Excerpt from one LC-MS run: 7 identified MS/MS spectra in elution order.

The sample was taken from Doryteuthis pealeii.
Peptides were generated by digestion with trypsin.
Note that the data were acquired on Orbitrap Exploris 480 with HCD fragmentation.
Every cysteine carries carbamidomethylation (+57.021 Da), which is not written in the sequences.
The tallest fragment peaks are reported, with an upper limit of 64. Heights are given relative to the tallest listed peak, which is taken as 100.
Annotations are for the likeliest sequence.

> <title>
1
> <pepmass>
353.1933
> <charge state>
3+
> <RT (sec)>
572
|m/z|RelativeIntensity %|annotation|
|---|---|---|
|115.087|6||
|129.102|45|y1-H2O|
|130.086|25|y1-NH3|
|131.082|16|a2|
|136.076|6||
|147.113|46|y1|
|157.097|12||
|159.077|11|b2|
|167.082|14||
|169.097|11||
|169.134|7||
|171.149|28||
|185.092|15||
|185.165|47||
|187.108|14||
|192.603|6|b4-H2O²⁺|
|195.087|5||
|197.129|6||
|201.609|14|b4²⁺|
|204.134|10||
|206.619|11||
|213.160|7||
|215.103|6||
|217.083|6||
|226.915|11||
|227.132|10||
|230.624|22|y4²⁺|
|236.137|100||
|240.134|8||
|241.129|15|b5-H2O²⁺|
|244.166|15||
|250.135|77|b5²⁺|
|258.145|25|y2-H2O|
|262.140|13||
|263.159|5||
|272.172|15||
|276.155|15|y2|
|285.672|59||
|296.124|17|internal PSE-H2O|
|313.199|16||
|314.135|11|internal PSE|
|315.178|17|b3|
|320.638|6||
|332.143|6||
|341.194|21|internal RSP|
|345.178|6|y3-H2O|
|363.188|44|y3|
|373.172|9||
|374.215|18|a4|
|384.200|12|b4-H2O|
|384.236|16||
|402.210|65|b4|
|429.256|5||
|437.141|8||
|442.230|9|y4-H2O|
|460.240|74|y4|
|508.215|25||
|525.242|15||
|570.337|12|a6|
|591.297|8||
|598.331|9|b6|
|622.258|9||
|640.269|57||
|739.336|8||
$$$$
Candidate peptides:
1) SARSPVPSEK - 99%

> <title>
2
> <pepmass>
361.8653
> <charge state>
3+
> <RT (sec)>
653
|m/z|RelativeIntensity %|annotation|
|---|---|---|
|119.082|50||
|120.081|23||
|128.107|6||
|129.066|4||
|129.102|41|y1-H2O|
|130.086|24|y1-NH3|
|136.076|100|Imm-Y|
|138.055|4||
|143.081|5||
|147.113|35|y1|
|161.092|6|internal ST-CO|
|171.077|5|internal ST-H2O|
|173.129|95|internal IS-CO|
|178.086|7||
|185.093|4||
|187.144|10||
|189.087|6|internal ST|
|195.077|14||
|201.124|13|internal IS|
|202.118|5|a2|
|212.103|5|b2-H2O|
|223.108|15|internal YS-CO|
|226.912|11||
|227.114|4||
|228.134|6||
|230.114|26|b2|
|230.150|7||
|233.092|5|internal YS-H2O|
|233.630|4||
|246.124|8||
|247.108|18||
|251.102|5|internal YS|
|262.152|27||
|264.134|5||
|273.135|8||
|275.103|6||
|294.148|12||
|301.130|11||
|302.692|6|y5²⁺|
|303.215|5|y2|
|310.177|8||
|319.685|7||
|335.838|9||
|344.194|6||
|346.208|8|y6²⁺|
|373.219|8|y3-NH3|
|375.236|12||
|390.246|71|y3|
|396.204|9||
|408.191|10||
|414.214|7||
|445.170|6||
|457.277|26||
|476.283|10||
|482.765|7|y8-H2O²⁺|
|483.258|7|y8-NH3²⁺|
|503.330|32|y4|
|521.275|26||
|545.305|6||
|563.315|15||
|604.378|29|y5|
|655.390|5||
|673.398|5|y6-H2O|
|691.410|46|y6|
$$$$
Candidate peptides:
1) TQYSTISRK - 99%

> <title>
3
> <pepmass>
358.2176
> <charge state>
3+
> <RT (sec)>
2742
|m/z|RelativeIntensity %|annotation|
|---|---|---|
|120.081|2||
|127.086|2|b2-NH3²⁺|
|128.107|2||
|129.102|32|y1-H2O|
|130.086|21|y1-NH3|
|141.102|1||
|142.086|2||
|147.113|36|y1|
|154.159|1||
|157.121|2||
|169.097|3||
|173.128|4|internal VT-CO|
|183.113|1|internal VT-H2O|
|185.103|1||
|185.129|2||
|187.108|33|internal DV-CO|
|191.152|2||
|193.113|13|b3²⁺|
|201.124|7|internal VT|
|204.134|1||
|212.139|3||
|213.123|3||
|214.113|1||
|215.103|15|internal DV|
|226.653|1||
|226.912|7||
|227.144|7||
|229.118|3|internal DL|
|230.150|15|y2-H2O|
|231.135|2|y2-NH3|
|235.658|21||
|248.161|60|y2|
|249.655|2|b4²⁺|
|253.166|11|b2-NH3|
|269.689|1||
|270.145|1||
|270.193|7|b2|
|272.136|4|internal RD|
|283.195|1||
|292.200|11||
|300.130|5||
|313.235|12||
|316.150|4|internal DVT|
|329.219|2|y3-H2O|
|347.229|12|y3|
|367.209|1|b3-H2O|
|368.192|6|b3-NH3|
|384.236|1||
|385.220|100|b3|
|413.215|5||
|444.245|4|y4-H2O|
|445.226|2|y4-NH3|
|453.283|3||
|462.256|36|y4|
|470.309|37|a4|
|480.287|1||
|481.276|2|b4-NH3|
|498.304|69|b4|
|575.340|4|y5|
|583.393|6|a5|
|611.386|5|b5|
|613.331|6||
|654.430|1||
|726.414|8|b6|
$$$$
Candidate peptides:
1) IRDLLDVTK - 99%

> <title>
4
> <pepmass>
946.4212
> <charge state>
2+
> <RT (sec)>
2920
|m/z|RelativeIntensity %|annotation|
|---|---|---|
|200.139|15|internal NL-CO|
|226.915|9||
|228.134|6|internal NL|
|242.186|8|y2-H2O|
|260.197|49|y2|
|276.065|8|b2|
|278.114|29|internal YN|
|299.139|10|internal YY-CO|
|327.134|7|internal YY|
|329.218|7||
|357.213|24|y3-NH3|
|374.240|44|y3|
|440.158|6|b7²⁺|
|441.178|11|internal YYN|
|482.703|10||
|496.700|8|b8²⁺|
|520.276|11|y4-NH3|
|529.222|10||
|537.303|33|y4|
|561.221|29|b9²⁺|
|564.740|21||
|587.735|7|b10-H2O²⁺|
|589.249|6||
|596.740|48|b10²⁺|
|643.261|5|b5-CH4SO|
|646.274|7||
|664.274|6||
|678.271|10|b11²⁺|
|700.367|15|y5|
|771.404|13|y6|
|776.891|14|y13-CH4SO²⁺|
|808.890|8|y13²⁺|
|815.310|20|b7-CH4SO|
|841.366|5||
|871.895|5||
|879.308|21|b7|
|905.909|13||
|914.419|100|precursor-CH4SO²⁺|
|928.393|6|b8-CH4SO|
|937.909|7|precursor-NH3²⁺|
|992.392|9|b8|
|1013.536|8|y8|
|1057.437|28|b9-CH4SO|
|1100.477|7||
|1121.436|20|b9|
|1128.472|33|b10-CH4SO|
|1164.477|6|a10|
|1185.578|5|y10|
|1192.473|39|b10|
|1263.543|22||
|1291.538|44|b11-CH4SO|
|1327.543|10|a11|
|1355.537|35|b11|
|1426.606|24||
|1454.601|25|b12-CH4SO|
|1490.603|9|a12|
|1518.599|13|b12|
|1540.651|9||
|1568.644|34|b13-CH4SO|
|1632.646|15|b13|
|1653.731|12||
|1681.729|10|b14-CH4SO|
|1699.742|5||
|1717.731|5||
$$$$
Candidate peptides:
1) CDQM[+15.9949]RGDIEAYYNLK - 99%

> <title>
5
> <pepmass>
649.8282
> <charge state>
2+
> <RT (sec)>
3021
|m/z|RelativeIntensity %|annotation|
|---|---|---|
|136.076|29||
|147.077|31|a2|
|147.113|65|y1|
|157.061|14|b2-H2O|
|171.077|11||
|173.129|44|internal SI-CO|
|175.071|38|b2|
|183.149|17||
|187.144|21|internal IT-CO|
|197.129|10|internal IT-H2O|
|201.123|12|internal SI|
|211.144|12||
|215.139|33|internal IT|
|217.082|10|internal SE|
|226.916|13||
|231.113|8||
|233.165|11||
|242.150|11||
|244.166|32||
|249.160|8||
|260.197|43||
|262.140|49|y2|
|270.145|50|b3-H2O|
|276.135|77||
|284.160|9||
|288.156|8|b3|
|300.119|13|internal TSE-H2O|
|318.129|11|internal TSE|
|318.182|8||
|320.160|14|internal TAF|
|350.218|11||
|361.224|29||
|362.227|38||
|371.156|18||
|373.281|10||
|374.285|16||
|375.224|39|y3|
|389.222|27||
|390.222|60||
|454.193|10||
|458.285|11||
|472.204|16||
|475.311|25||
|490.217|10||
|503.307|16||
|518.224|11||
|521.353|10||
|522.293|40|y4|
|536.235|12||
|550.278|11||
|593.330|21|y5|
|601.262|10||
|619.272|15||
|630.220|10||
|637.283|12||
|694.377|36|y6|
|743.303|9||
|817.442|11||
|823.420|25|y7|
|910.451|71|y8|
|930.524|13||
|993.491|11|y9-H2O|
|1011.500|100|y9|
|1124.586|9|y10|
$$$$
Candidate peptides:
1) SSITSETAFIDK - 99%

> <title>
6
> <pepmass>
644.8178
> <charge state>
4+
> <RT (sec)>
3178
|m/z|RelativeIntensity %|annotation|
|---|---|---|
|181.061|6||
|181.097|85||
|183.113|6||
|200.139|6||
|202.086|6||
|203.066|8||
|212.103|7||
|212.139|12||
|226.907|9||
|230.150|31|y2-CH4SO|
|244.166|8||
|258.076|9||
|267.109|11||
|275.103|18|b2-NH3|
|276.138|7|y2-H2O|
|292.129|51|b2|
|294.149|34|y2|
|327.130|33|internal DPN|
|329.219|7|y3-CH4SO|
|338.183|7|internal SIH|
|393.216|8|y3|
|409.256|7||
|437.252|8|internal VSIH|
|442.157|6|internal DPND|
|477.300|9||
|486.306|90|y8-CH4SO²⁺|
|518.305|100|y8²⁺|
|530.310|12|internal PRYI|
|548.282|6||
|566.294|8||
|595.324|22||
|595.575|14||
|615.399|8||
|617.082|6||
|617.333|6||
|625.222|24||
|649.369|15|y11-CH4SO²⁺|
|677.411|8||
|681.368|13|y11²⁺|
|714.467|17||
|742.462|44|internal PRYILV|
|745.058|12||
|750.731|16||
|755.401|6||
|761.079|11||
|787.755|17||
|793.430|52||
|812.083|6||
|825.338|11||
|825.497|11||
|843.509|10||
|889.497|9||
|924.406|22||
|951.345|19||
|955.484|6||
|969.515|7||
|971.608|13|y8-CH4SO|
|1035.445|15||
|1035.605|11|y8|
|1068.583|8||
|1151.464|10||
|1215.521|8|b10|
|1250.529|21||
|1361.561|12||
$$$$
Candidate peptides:
1) YQVSIHENEDPNDPRYILVM[+15.9949]K - 90%

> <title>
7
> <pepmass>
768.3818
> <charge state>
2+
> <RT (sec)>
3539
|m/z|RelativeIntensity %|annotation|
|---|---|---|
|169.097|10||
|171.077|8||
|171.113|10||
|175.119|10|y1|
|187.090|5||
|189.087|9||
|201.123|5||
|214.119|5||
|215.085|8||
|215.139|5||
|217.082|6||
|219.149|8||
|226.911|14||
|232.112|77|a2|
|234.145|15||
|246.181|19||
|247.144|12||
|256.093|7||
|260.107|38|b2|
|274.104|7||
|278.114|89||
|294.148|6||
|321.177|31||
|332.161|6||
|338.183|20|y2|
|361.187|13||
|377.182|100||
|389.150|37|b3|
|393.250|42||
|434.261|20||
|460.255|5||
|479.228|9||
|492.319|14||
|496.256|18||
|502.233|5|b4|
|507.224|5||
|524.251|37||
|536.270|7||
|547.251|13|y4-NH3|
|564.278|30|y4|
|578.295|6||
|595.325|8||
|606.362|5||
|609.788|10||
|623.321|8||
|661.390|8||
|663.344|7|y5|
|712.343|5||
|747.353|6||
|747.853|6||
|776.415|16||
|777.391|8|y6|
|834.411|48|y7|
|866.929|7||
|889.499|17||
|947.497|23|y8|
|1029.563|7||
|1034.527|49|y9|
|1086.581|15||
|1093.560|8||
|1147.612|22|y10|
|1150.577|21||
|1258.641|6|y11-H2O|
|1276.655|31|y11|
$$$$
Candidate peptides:
1) CVELSIGNVPEYR - 99%